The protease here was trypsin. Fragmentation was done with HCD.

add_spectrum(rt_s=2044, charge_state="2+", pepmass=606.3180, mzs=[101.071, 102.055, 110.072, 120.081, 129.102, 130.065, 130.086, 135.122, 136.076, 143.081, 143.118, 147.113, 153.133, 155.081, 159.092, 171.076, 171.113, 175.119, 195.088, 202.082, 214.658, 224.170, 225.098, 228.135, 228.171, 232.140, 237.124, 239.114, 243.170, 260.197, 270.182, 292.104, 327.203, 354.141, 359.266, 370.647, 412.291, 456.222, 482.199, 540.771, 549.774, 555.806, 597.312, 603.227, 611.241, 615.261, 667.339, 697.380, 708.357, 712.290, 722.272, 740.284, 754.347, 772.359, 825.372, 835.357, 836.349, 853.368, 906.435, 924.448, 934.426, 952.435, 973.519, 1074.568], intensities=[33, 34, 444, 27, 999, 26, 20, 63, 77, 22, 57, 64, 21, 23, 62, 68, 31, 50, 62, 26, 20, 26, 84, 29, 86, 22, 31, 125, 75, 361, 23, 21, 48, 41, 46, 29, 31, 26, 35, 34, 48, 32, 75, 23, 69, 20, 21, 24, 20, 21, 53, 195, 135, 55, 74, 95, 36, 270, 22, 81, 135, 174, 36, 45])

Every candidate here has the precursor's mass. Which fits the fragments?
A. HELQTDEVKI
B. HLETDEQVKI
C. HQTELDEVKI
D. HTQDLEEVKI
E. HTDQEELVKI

Answer: E

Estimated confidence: 99%
Ion assignments: 110.072 imm H, 260.197 y2, 853.368 b7, 740.284 b6, 952.435 b8, 934.426 b8-18, 239.114 b2, 835.357 b7-18, 228.171 internal VK, 924.448 a8, 597.312 precursor-18(2+), 243.170 y2-17, 825.372 a7, 611.241 b5, 722.272 b6-18, 359.266 y3, 1074.568 y9, 354.141 b3, 973.519 y8, 836.349 b7-17, 482.199 b4, 540.771 b9(2+), 102.055 imm E, 101.071 imm Q, 370.647 b6(2+), 712.290 a6